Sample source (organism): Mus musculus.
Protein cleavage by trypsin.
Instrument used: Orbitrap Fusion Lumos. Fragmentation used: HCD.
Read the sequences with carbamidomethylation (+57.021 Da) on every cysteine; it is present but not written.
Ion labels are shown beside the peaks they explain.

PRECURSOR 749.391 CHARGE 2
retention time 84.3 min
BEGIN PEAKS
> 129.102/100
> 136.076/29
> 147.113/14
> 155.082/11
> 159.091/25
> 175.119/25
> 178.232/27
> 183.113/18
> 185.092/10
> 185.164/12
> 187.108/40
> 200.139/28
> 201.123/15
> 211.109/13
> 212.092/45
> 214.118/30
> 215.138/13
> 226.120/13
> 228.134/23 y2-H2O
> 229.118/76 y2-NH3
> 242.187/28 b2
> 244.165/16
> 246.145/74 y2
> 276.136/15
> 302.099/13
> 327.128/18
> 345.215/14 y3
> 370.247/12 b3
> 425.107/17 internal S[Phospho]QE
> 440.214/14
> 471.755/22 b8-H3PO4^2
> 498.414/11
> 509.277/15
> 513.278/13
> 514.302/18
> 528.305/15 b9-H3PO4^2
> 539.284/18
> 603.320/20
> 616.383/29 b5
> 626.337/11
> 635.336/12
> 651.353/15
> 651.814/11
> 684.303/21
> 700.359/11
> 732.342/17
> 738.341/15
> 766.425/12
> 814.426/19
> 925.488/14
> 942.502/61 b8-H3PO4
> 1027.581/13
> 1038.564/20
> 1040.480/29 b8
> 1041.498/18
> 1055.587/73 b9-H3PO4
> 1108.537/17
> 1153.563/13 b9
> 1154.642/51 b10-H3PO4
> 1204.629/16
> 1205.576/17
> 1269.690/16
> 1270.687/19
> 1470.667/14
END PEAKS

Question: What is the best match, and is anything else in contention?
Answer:
#1 LKQFVS[Phospho]QELVNL: 0.99

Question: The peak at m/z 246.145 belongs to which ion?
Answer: m/z 246.145 is labelled y2, which refers to the last 2 residues (NL), charge 1+.

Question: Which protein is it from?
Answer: Alpha/beta hydrolase domain-containing protein 17B (Abhd17b, Q7M759), residues 277 to 288.

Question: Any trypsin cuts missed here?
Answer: The count is 1, after K2.